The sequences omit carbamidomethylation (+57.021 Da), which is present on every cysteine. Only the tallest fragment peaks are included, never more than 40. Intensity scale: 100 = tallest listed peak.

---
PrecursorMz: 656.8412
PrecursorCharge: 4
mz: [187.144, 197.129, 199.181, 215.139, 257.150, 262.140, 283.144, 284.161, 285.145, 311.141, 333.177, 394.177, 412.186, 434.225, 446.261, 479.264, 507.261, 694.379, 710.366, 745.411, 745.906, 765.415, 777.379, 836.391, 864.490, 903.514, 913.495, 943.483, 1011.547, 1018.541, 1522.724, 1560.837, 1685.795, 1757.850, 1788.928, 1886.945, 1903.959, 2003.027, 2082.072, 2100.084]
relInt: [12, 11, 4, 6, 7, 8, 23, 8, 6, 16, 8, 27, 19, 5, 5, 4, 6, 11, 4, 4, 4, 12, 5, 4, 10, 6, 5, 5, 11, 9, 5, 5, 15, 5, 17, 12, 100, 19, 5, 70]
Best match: FYTIPVN[+0.9840]GGNATEIKDTKDILADK (prob. 0.85); alternatively FYTIPVNGGN[+0.9840]ATEIKDTKDILADK (prob. 0.05)
Modifications: deamidation on N7
Chemical formula: C117H186N28O40
Mass error: -0.9 ppm
Share of listed intensity explained: 77%
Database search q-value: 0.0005
Protein: Peptidase S9, prolyl oligopeptidase active site domain protein (Fjoh_0636, A5FM97)
Position in protein: 63-86
Organism: Flavobacterium johnsoniae
Fragment matches for the leading candidate:
187.144,TI-CO internal
197.129,PV internal
215.139,TI internal
262.140,y2
283.144,a2
311.141,b2
333.177,y3
394.177,b3-H2O
412.186,b3
446.261,y4
507.261,b4-H2O
745.411,y13 2+
745.906,y13 2+ iso1
903.514,y8
943.483,y18-H2O 2+
1018.541,y9
1560.837,y14
1788.928,y17
1886.945,y18-NH3
1903.959,y18
2003.027,y19
2082.072,y20-H2O
2100.084,y20

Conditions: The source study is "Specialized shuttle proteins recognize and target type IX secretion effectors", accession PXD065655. This sample is of Flavobacterium johnsoniae origin. Experimental condition: strain: CJ1827 (streptomycin-resistant derivative of ATCC 17061); material: cell lysate; medium: Casitone Yeast Extract (CYE); extract: anti-GFP co-immunoprecipitation after DSSO cross-linking. Proteins were digested with trypsin. Mass spectrometer: Q Exactive Plus. These are deconvoluted peaks, so an ion of higher charge, the precursor included, can appear at its 1+ m/z.